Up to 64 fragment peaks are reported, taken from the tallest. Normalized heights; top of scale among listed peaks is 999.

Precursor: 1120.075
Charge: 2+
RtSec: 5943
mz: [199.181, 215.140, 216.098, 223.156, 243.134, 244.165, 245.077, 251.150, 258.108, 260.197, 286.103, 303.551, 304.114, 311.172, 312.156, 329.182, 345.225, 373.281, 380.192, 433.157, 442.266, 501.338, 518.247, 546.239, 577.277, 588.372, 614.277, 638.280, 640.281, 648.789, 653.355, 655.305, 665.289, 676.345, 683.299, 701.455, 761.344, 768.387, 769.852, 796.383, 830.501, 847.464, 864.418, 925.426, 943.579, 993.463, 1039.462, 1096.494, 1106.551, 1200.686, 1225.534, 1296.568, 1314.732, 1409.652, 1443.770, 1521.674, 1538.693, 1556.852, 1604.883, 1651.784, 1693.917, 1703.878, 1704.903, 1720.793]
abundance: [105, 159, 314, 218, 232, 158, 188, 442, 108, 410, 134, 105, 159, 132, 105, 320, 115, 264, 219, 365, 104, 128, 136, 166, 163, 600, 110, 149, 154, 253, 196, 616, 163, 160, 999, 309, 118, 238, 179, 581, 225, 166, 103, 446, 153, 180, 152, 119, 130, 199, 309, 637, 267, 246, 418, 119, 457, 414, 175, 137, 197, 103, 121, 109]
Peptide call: STDELHLENGEALEISQLLK, very strong
PTMs: none
Formula: C96H159N25O36
Calculated mass: 2238.1380 Da
Matched intensity: 86%
Protein: D-alanine--D-alanine ligase (ddl, P63891)
Protein positions: 61-80
Organism: Staphylococcus aureus
Precursor neutral mass: 2238.135 Da
Order taken from the database: S1-D3, L19-K20
Peaks accounted for: 260.197 = y(2), 373.281 = y(3), 501.338 = y(4), 588.372 = y(5), 701.455 = y(6), 830.501 = y(7), 943.579 = y(8), 1200.686 = y(11), 1314.732 = y(12), 1443.770 = y(13), 1556.852 = y(14), 1693.917 = y(15), 847.464 = y(15)^2, 304.114 = b(3), 433.157 = b(4), 546.239 = b(5), 683.299 = b(6), 796.383 = b(7), 925.426 = b(8), 1039.462 = b(9), 1096.494 = b(10), 1225.534 = b(11), 1296.568 = b(12), 648.789 = b(12)^2, 1409.652 = b(13), 1538.693 = b(14), 769.852 = b(14)^2, 1651.784 = b(15), 286.103 = b(3)-18, 665.289 = b(6)-18, 640.281 = b(12)-17^2, 1521.674 = b(14)-17, 761.344 = b(14)-17^2, 1720.793 = b(16)-18, 518.247 = a(5), 655.305 = a(6), 768.387 = a(7), 215.140 = internal EL-28, 216.098 = internal SQ, 223.156 = internal LH-28, 243.134 = internal EL, 245.077 = internal DE, 251.150 = internal LH, 258.108 = internal GEA, 311.172 = internal ISQ-18, 329.182 = internal ISQ, 380.192 = internal ELH, 442.266 = internal ISQL

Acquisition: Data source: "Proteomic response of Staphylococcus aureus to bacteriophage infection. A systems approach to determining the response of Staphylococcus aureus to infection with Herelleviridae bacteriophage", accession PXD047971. Organism: Staphylococcus aureus. Experimental condition: strain: SA191REV (sequence type 239); material: cells; medium: LB. Digest: trypsin. The instrument was Q Exactive HF.